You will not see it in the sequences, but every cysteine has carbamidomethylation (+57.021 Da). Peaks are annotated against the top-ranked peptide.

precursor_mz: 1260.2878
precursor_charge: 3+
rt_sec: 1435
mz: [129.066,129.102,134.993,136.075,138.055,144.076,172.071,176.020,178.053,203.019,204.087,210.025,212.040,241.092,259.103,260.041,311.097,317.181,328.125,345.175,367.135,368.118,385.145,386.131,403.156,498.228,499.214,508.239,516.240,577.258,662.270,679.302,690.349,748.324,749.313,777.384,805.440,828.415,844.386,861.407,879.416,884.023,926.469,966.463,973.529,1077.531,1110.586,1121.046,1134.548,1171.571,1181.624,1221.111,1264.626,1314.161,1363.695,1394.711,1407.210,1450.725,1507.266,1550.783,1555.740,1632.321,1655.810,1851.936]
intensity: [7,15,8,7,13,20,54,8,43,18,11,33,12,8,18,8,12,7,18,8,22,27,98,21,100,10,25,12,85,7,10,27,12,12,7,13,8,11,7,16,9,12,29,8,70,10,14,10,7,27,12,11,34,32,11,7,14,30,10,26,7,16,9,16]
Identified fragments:
  129.102 y1-H2O
  136.075 immonium Y
  144.076 a1
  172.071 b1
  241.092 b2-H2O
  259.103 b2
  328.125 b3-H2O
  345.175 internal SSGL
  385.145 b4-H2O
  386.131 b4-NH3
  403.156 b4
  498.228 b5-H2O
  499.214 b5-NH3
  516.240 b5
  662.270 b6-NH3
  679.302 b6
  748.324 b7-H2O
  749.313 b7-NH3
  805.440 y7
  828.415 y15²⁺
  861.407 b8-H2O
  879.416 b8
  926.469 y17²⁺
  973.529 y9
  1077.531 y20²⁺
  1110.586 y10
  1121.046 y21²⁺
  1134.548 b11-H2O
  1171.571 y22²⁺
  1181.624 y11
  1221.111 y23²⁺
  1264.626 y24²⁺
  1314.161 y25²⁺
  1363.695 y26²⁺
  1407.210 y27²⁺
  1450.725 y28²⁺
  1507.266 y29²⁺
  1550.783 y30²⁺
  1632.321 y31²⁺
  1655.810 y15
  1851.936 y17
Suggested sequence: [+43.0058]-QSSGLYSLSSVVSVTSSSQPVTCNVAHPATNTKVDK - probable
Chemical formula: C158H260N46O59S
Precursor error: -1.7 ppm
Intensity explained: 76%
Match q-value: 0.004
Order not shown by the fragments: S3-G4, S17-Q19, P20-V21, T22-V25, P28-A29, T30-K36

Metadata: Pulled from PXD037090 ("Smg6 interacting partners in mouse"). The sample was sourced from Mus musculus. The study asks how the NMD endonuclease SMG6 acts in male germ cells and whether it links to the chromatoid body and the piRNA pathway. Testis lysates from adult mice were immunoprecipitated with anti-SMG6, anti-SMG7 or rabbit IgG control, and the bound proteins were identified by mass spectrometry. Digestion was done with trypsin. Fragmentation was carried out by HCD, with LTQ Orbitrap Elite as the instrument.